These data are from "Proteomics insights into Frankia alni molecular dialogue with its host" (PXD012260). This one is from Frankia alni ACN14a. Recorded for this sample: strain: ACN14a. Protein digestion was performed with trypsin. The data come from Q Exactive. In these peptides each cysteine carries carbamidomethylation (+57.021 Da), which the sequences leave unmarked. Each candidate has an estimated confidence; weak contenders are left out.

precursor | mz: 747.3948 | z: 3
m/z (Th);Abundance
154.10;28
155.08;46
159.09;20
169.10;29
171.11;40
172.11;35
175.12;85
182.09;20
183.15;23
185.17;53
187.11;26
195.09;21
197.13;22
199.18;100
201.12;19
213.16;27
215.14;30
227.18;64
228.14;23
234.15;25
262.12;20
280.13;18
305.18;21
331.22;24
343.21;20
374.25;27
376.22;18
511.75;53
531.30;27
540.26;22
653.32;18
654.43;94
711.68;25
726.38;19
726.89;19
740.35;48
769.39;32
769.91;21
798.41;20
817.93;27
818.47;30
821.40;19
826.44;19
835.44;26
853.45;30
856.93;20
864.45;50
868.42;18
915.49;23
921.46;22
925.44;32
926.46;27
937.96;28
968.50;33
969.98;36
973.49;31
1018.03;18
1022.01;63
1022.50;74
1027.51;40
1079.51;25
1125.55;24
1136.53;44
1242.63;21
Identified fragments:
234.15: y2+ +SK
305.18: y3+ +A
376.22: y4+ +A
653.32: y6+ +NY
740.35: y7+ +S
868.42: y8+ +Q
925.44: y9+ +G
1022.50: y10+ +P
511.75: y10++
1079.51: y11+ +G
540.26: y11++
1136.53: y12+ +G
227.18: b2+ +LI
374.25: b3+ +F
199.18: a2+
First choice: LIFVSSVVASTGGPGQSNYAASK 90%
Mods: none
Elemental formula: C99H158N26O33
Monoisotopic mass: 2239.1485 Da
Mass error: +6.3 ppm
Bond coverage: 12 of 22
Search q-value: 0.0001
Protein match: 3-oxoacyl-[acyl-carrier-protein] reductase (fabG, Q0RH73)
Position in protein: 126-148
Precursor neutral mass: 2239.163 Da